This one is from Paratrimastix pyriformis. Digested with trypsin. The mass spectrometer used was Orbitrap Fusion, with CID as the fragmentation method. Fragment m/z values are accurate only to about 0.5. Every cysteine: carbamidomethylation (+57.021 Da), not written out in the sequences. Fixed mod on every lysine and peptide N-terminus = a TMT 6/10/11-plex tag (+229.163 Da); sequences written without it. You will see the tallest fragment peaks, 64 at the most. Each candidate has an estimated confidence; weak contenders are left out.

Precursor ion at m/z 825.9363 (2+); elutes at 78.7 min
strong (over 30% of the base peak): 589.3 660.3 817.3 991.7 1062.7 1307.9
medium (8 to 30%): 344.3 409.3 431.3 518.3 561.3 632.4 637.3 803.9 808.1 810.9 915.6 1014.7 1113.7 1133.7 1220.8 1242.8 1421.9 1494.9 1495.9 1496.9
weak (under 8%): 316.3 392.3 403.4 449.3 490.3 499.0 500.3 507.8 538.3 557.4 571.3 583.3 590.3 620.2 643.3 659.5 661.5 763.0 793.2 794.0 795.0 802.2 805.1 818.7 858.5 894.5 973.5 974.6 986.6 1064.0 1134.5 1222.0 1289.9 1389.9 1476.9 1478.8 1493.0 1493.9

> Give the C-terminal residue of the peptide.
Arginine, written R.

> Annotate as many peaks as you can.
316.3 -> a1 | 344.3 -> b1 | 392.3 -> y3-NH3 | 403.4 -> a2 | 409.3 -> y3 | 431.3 -> b2 | 490.3 -> a3 | 500.3 -> b3-H2O | 518.3 -> b3 | 538.3 -> y4 | 561.3 -> a4 | 571.3 -> b4-H2O | 589.3 -> b4 | 590.3 -> b4 isotope | 632.4 -> a5 | 637.3 -> y5 | 643.3 -> b5-NH3 | 660.3 -> b5 | 661.5 -> b5 isotope | 817.3 -> parent-H2O 2+ | 858.5 -> b7 | 894.5 -> y8 | 915.6 -> b8 | 973.5 -> y9-H2O | 974.6 -> y9-NH3 | 986.6 -> a9 | 991.7 -> y9 | 1014.7 -> b9 | 1062.7 -> y10 | 1113.7 -> b10 | 1133.7 -> y11 | 1134.5 -> y11 isotope | 1220.8 -> y12 | 1242.8 -> b11 | 1289.9 -> y13-H2O | 1307.9 -> y13 | 1389.9 -> b12 | 1476.9 -> b13

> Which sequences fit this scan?
NSSAAPTGVVEFSR (confidence 0.99)

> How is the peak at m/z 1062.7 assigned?
The peak at m/z 1062.7 is y10: the last 10 residues (APTGVVEFSR), charge 1+.

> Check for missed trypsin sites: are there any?
None were missed.

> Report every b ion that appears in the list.
b1, b2, b3, b4, b5, b7, b8, b9, b10, b11, b12 and b13.